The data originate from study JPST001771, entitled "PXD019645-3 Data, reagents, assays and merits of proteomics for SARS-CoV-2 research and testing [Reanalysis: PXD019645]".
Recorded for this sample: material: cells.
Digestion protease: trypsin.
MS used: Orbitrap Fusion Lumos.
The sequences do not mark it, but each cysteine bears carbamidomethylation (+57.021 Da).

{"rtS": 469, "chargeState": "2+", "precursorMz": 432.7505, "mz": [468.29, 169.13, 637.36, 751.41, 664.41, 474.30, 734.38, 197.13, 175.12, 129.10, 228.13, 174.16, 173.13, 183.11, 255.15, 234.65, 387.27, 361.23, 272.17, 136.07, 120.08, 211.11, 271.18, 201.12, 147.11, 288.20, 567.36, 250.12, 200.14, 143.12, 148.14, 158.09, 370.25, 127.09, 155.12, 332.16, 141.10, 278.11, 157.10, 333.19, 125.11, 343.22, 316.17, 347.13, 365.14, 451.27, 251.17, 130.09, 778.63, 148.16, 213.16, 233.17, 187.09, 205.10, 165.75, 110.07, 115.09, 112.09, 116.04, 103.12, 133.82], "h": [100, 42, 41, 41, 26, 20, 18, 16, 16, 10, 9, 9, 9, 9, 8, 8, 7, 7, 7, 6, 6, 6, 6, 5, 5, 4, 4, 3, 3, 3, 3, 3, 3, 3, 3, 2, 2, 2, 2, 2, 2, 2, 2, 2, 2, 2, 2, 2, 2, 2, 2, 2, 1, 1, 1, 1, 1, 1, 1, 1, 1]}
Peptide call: INYSVLR - confident
Modifications: none
Chemical formula: C39H65N11O11
Intensity explained: 37%
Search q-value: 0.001
Order not shown by the fragments: none
Peak assignments:
112.09: immonium R-NH3
136.07: immonium Y
158.09: y1-NH3
175.12: y1
200.14: a2
211.11: b2-NH3
228.13: b2
271.18: y2-NH3
288.20: y2
347.13: int NYS-H2O
365.14: int NYS
370.25: y3-NH3
387.27: y3
474.30: y4
637.36: y5
734.38: y6-NH3
751.41: y6